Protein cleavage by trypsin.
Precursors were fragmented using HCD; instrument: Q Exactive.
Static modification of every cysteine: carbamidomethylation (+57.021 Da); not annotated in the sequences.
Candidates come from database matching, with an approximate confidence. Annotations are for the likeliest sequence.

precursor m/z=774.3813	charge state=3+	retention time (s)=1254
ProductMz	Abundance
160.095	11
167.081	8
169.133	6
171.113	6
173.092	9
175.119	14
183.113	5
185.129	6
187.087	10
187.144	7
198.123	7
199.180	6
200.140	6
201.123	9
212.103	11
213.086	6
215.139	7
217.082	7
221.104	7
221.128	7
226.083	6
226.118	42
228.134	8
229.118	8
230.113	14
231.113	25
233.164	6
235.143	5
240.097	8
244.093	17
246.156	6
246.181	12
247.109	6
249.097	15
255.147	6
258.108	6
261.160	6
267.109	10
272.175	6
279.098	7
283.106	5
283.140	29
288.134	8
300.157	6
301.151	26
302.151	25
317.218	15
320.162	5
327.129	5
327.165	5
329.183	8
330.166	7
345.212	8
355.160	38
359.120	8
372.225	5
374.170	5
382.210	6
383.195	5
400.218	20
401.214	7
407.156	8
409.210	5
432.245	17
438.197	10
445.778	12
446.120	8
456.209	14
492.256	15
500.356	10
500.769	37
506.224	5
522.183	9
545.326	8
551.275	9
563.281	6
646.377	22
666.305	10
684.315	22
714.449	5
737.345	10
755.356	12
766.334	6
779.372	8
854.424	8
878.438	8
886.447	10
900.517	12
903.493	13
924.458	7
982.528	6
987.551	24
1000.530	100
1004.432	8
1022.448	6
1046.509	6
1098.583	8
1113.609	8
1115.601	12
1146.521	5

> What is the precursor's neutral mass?
Using (m/z − 1.00728) × 3, the mass is 2320.122 Da.

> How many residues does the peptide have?
The peptide has 20 residues.

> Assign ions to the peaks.
246.181,y2
317.218,y3
432.245,y4
545.326,y5
646.377,y6
1000.530,y9
500.769,y9^2
1113.609,y10
173.092,b2
301.151,b3
400.218,b4
563.281,b5
1022.448,b9
886.447,y8-NH3
982.528,y9-H2O
492.256,y9-NH3^2
283.140,b3-H2O
382.210,b4-H2O
383.195,b4-NH3
1004.432,b9-H2O
372.225,a4
300.157,int. LDA
329.183,int. TQV
330.166,int. TLD
355.160,int. PQE
359.120,int. DQD
407.156,int. YDQ
456.209,int. PQET
506.224,int. QVYD
522.183,int. YDQD
684.315,int. PQETLD

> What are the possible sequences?
ATQVYDQDTWLPQETLDAVK
Match confidence: high
Alternative assignments: nothing close

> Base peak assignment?
m/z 1000.530 is y9: the last 9 residues (PQETLDAVK), charge 1+.

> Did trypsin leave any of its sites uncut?
Zero.

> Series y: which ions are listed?
y2, y3, y4, y5, y6, y9 and y10.

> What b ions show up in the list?
b2, b3, b4, b5 and b9.